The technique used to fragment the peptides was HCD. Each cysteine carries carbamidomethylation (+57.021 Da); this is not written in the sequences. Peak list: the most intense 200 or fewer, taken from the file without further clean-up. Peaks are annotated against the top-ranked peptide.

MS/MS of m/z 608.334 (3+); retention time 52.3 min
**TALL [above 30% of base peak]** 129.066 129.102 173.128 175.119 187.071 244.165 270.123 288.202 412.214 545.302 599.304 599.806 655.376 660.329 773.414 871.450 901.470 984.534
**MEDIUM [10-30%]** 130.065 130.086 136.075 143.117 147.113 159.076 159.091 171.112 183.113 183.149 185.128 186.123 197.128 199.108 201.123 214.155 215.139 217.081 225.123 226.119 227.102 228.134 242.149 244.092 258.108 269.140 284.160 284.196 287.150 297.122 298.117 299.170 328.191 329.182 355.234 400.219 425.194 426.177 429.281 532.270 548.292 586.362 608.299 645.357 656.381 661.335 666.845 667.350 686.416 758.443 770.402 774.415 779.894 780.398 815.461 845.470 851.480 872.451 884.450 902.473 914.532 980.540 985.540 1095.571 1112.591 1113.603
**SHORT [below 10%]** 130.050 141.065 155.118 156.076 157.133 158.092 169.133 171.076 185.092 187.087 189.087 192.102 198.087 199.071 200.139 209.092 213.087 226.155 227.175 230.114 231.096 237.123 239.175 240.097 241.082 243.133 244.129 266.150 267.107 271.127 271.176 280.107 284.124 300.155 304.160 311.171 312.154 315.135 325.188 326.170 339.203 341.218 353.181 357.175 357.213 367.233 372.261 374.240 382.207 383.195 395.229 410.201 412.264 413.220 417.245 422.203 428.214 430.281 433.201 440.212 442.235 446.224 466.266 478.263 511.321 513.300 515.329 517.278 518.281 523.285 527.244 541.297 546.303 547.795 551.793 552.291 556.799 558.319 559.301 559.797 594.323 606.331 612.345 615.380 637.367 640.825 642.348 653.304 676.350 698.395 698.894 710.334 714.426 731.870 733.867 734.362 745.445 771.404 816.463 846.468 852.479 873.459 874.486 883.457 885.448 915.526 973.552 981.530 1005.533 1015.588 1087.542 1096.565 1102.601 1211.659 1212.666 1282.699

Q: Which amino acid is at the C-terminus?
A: Lysine, symbol K.

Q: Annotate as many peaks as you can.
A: 147.113 y1, 244.165 y2, 372.261 y3, 429.281 y4, 558.319 y5, 655.376 y6, 328.191 y6^2, 770.402 y7, 871.450 y8, 984.534 y9, 1112.591 y10, 556.799 y10^2, 1211.659 y11, 606.331 y11^2, 1282.699 y12, 698.395 y13^2, 129.066 b2, 258.108 b3, 428.214 b5, 541.297 b6, 129.102 y1-18, 130.086 y1-17, 226.155 y2-18, 355.234 y3-17, 637.367 y6-18, 1095.571 y10-17, 547.795 y10-18^2, 548.292 y10-17^2, 240.097 b3-18, 297.122 b4-18, 410.201 b5-18, 523.285 b6-18, 594.323 b7-18, 230.114 a3, 400.219 a5, 513.300 a6, 244.092 GEG internal, 284.124 PEG internal, 284.196 GLL internal, 299.170 AVQ internal, 300.155 EGL internal, 341.218 VQI internal, 357.175 GEGL internal, 430.281 y4+i, 656.381 y6+i, 698.894 y13^2+i, 771.404 y7+i, 872.451 y8+i, 873.459 y8+2i, 985.540 y9+i, 1096.565 y10-17+i, 1113.603 y10+i, 1212.666 y11+i

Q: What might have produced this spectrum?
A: AGEGLLAVQITDPEGKPK
How sure: 0.99